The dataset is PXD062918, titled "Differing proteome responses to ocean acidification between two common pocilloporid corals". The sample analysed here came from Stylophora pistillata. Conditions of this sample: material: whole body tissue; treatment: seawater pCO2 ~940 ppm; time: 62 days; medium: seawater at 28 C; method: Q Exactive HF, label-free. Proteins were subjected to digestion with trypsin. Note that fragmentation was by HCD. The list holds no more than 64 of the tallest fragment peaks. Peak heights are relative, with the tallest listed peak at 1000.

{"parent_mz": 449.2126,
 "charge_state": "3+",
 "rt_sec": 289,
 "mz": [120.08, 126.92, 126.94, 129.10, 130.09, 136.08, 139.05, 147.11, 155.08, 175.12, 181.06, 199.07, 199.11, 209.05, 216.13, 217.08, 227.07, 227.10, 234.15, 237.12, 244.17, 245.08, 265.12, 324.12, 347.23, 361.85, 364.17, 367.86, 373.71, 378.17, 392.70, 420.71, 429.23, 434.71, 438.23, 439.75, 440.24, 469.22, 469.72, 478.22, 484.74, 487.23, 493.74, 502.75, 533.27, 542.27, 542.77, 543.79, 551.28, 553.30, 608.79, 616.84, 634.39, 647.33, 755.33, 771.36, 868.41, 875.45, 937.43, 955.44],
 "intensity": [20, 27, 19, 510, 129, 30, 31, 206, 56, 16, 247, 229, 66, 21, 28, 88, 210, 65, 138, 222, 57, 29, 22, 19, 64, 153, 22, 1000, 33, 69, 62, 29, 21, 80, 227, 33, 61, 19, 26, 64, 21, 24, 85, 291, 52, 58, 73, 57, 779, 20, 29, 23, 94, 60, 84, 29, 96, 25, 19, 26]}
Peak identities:
147.11  y1 +K
234.15  y2 +S
347.23  y3 +L
373.71  y6(2+) +RNE
875.45  y7 +E
438.23  y7(2+)
502.75  y8(2+) +E
551.28  y9(2+) +P
367.86  y9(3+)
608.79  y10(2+) +D
245.08  b2 +ED
129.10  y1-H2O
130.09  y1-NH3
216.13  y2-H2O
429.23  y7-H2O(2+)
493.74  y8-H2O(2+)
542.27  y9-H2O(2+)
542.77  y9-NH3(2+)
227.07  b2-H2O
324.12  b3-H2O
217.08  a2
755.33  int. PEERNE
Peptide call: EDPEERNELSK 0.99
Modified residues: none | Elemental formula: C54H88N16O24 | Monoisotopic mass: 1344.6157 Da | Precursor mass error: +0.2 ppm | Backbone bonds with an ion: 8 of 10 | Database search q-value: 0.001 | Taxon: Stylophora pistillata